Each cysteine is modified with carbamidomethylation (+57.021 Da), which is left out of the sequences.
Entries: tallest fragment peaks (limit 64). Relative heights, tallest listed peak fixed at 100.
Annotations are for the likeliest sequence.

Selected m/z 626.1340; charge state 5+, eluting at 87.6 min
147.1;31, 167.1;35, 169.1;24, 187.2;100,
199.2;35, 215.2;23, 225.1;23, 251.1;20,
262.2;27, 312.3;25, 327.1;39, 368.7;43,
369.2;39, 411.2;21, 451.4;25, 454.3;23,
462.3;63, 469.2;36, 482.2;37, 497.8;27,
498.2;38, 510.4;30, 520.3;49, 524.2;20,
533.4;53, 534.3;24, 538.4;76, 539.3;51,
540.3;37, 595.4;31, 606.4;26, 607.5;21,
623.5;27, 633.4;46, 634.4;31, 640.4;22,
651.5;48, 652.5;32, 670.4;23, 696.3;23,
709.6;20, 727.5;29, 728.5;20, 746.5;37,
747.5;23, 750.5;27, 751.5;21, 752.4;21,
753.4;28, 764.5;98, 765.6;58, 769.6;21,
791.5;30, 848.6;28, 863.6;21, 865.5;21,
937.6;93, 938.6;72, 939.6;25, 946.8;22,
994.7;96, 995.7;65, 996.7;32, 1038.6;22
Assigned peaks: -
Plausible peptides: unknown
Observed mass: 3125.634 Da

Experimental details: Digested with trypsin. Precursors were fragmented using HCD. Fragments were measured at unit resolution, so match them within 0.5 m/z.